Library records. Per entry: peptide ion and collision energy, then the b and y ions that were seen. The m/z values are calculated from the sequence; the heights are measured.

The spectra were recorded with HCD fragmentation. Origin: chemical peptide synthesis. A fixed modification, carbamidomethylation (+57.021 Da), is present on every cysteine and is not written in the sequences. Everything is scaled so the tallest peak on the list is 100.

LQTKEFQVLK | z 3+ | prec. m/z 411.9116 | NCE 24
147.113 15 y1
180.136 1 y3^2
236.150 1 b4^2
242.150 19 b2
244.166 1 y4^2
260.197 10 y2
300.671 1 b5^2
317.700 1 y5^2
343.198 1 b3
359.265 9 y3
374.205 2 b6^2
438.235 3 b7^2
446.269 10 y7^2
487.324 6 y4
496.792 100 y8^2
544.311 4 b9^2
560.822 35 y9^2
600.335 1 b5
634.392 9 y5
747.404 1 b6
763.435 22 y6
875.462 2 b7
891.530 3 y7
974.531 2 b8
992.578 1 y8

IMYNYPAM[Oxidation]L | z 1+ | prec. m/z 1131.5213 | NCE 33
245.132 25 b2
279.137 65 y2
350.174 19 y3
447.227 100 y4
522.238 9 b4
610.291 11 y5
685.301 13 b5

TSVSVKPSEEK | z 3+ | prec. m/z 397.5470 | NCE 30
147.113 22 y1
189.087 29 b2
276.155 19 y2
295.145 14 y5^2
359.193 19 y6^2
408.727 6 y7^2
452.243 69 y8^2
492.230 11 y4
501.777 46 y9^2
545.293 41 y10^2
589.283 100 y5
717.378 39 y6
816.446 8 y7
903.478 29 y8

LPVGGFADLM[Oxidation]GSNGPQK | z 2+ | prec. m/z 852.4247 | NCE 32
147.113 47 y1
211.144 100 b2
310.213 58 b3
367.234 23 b4
372.224 29 y3
429.246 44 y4
543.289 20 y5
571.324 12 b6
630.321 20 y6
687.342 49 y7
757.388 24 b8
795.883 40 y16^2
947.461 32 y9
1062.488 29 y10
1133.526 39 y11
1337.615 15 y13
1394.637 37 y14
1493.705 23 y15

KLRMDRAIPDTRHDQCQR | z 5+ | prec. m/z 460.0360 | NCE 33
175.119 34 y1
232.108 1 y3^2
242.186 1 b2
291.169 1 b7^3
296.137 1 y4^2
303.178 13 y2
328.864 1 b8^3
353.650 1 y5^2
367.505 100 y8^3
399.557 1 b10^3
400.732 3 b6^2
422.180 3 y6^2
436.250 6 b7^2
463.208 23 y3
485.273 6 b12^3
492.792 6 b8^2
500.230 2 y7^2
530.960 2 b13^3
550.754 8 y8^2
569.302 14 b14^3
591.267 5 y4
598.832 62 b10^2
608.268 2 y9^2
611.988 2 b15^3
644.355 3 b5
649.356 1 b11^2
656.794 3 y10^2
706.294 1 y5

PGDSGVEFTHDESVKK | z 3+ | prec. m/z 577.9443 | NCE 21
147.113 41 y1
155.081 14 b2
270.108 12 b3
357.140 7 b4
421.722 16 y7^2
513.230 7 b6
514.228 11 b10^2
545.780 27 y9^2
571.741 28 b11^2
590.351 8 y5
610.301 8 y10^2
636.262 11 b12^2
642.273 16 b7
688.346 34 y12^2
705.378 11 y6
729.313 16 b14^2
731.862 35 y13^2
789.376 42 y14^2
793.360 65 b15^2
817.886 100 y15^2

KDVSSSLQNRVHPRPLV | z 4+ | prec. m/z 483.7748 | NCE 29
118.086 44 y1
244.129 7 b2
291.192 36 y5^2
328.223 4 y3
343.198 7 b3
443.602 7 y11^3
451.241 26 b12^3
517.262 8 b5
530.634 11 y14^3
544.328 52 y9^2
558.294 12 b10^2
563.657 15 y15^3
581.377 76 y5
601.999 34 y16^3
604.294 24 b6
605.671 13 b16^3
607.828 33 b11^2
608.357 100 y10^2
664.899 24 y11^2
676.357 19 b12^2
708.415 22 y12^2
717.378 8 b7
751.931 20 y13^2
795.447 52 y14^2

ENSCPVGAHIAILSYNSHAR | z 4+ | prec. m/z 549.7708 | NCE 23
175.119 2 y1
244.093 3 b2
374.180 1 y6^2
383.215 1 y3
417.696 2 y7^2
461.249 2 y12^3
470.247 2 y4
474.238 3 y8^2
476.701 1 b9^2
484.928 1 y13^3
503.936 25 y14^3
530.780 2 y9^2
566.299 2 y10^2
569.309 100 y16^3
584.290 3 y5
622.653 10 y17^3
651.664 6 y18^3
747.353 2 y6
755.400 6 y14^2
834.385 4 y7
853.460 10 y16^2
947.469 1 y8

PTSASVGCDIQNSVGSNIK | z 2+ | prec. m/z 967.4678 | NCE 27
147.113 21 y1
199.108 25 b2
260.197 21 y2
286.140 20 b3
357.177 28 b4
518.293 64 y5
543.277 26 b6
704.394 19 y7
818.437 37 y8
946.495 61 y9
1059.579 21 y10
1391.658 100 y13
1490.727 36 y14
1577.759 36 y15

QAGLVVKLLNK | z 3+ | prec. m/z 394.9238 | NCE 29
147.113 30 y1
244.166 5 y4^2
261.156 37 y2
308.213 24 y5^2
357.747 42 y6^2
370.208 7 b4
374.240 38 y3
407.281 87 y7^2
463.823 16 y8^2
487.324 92 y4
492.334 100 y9^2
518.829 5 b10^2
527.853 25 y10^2
615.419 86 y5
714.487 63 y6
813.556 28 y7

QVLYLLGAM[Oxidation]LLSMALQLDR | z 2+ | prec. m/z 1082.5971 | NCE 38
175.119 100 y1
228.134 64 b2
341.218 77 b3
403.230 17 y3
504.282 27 b4
531.289 26 y4
617.366 10 b5
644.373 6 y5
715.410 18 y6
846.450 8 y7
933.482 17 y8
1046.566 19 y9
1306.686 7 y11
1434.744 6 y13

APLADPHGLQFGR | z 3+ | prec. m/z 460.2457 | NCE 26
169.097 13 b2
175.119 1 y1
232.140 1 y2
282.181 7 b3
351.682 1 b7^2
353.218 2 b4
379.209 3 y3
407.720 24 y7^2
456.246 100 y8^2
468.245 16 b5
507.267 4 y4
513.759 4 y9^2
549.278 16 y10^2
605.820 31 y11^2
620.352 3 y5
654.346 10 y12^2
677.373 27 y6
814.432 4 y7
911.485 5 y8
1026.512 1 y9
1097.549 1 y10
1210.633 1 y11

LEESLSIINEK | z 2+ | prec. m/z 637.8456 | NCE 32
147.113 15 y1
243.134 100 b2
276.155 12 y2
372.177 17 b3
390.198 59 y3
408.745 2 y7^2
459.209 10 b4
503.282 79 y4
572.293 3 b5
616.366 30 y5
659.325 3 b6
703.398 84 y6
772.409 2 b7
816.483 28 y7
885.493 5 b8
903.515 48 y8
1032.557 79 y9
1128.578 1 b10
1161.600 19 y10